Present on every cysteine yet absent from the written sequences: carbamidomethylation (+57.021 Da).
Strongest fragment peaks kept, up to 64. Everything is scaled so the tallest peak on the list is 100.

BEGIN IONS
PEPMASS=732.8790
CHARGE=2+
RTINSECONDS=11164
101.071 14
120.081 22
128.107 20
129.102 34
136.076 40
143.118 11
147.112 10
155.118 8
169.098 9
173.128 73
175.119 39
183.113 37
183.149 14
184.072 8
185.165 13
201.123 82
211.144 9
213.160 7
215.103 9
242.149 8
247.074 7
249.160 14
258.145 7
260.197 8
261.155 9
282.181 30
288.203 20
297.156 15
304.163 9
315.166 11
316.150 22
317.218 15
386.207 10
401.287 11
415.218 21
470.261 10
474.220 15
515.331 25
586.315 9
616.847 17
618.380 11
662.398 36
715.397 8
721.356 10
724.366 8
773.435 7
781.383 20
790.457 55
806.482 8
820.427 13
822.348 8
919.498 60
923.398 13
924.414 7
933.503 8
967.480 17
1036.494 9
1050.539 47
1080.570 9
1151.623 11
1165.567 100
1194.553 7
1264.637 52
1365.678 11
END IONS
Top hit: VTVDMEQFNLLR
Match confidence: very high, 99%
Modified residues: none | Formula: C64H105N17O20S | Monoisotopic mass: 1463.7442 Da | Bond coverage: 11 of 11 | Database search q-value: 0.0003 | Residues whose order the peaks leave open: none
Labelled peaks:
175.12  y1
288.20  y2
401.29  y3
515.33  y4
662.40  y5
790.46  y6
919.50  y7
1050.54  y8
1165.57  y9
1264.64  y10
1365.68  y11
201.12  b2
415.22  b4
773.44  y6-NH3
183.11  b2-H2O
282.18  b3-H2O
173.13  a2
724.37  parent-NH3(2+)
215.10  int VD
247.07  int DM
316.15  int TVD
101.07  immonium Q
120.08  immonium F

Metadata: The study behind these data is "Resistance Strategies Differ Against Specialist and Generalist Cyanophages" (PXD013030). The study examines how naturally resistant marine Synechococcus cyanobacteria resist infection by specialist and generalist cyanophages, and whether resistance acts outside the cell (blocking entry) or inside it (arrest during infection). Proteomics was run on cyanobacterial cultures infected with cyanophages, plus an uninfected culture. Sample details: organism: Synechococcus; treatment: cyanophage infection. Protein cleavage by trypsin. Instrument: Q Exactive (fragmentation by HCD).